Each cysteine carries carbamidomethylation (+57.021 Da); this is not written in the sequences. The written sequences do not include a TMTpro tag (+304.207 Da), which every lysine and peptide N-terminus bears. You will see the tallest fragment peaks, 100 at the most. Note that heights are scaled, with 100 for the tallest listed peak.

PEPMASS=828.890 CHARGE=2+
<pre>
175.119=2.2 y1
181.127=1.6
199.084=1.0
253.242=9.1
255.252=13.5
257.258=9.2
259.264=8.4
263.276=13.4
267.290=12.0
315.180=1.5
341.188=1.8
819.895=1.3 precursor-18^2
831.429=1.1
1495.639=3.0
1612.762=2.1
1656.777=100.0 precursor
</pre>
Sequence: GCVECEVGWTR
P(correct): 0.60
Neutral mass: 1655.765 Da

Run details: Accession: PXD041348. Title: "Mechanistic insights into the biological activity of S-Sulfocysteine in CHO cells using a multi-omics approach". This sample is of Cricetulus griseus origin. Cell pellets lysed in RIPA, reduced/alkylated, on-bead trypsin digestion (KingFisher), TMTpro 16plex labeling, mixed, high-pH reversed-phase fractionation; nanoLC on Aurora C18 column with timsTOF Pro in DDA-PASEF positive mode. Sample conditions: run type: fraction series; strain: CHO-K1 GS; material: cells; extract: tryptic peptides, high pH reversed-phase fraction; fraction: fraction 2. Protein cleavage by trypsin. The mass spectrometer used for acquisition was timsTOF Pro.